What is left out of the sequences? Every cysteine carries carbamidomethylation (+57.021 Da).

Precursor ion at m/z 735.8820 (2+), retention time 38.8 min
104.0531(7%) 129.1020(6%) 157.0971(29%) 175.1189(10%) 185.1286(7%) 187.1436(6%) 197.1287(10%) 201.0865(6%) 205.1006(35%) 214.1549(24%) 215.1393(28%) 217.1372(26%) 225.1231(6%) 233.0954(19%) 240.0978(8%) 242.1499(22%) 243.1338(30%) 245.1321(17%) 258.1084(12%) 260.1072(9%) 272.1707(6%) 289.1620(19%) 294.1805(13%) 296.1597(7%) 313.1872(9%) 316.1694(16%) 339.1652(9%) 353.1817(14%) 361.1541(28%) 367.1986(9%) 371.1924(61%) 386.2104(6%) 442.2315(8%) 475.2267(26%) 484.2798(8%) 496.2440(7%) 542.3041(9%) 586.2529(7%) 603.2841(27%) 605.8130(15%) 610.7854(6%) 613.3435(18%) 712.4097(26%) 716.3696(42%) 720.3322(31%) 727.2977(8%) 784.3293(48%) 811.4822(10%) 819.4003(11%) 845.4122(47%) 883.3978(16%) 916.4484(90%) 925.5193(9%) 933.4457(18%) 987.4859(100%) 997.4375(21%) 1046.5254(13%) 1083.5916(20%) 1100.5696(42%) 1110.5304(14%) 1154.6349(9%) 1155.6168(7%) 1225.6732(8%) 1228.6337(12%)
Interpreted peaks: 175.1189 [y1 +R]; 289.1620 [y3 +GG]; 475.2267 [y5 +GE]; 603.2841 [y6 +Q]; 716.3696 [y7 +I]; 845.4122 [y8 +E]; 916.4484 [y9 +A]; 987.4859 [y10 +A]; 1100.5696 [y11 +L]; 1228.6337 [y12 +Q]; 243.1338 [b2 +LE]; 371.1924 [b3 +Q]; 484.2798 [b4 +L]; 586.2529 [y6-NH3]; 605.8130 [y12-H2O(2+)]; 225.1231 [b2-H2O]; 353.1817 [b3-H2O]; 215.1393 [a2]; 185.1286 [internal LA]; 201.0865 [internal AE]; 214.1549 [internal QL-CO]; 240.0978 [internal EQ-H2O]; 242.1499 [internal QL]; 258.1084 [internal EQ]; 313.1872 [internal QLA]; 442.2315 [internal EQLA]
Peptide call: LEQLAAEIQGEGGR
Chance of being right: 99%
PTMs: none
Monoisotopic mass: 1469.7474 Da
Precursor mass error: +1.4 ppm
Bond coverage: 10 of 13
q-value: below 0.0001
From protein: Clavaldehyde dehydrogenase (cad, Q0RGK7)
Location: 40-53
Species: Frankia alni
Measured neutral mass: 1469.749 Da
Likely interfering peptide: MLAAGTNVVAGVNPR [z=2] - 245.1321 [b2]; 272.1707 [y2]; 316.1694 [b3]; 542.3041 [y5]; 613.3435 [y6]; 712.4097 [y7]; 811.4822 [y8]; 925.5193 [y9]; 1083.5916 [y11]; 1154.6349 [y12]; 1225.6732 [y13]

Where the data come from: Sample origin: Frankia alni ACN14a. Recorded for this sample: strain: ACN14a. Enzyme: trypsin. Spectra were acquired on Q Exactive.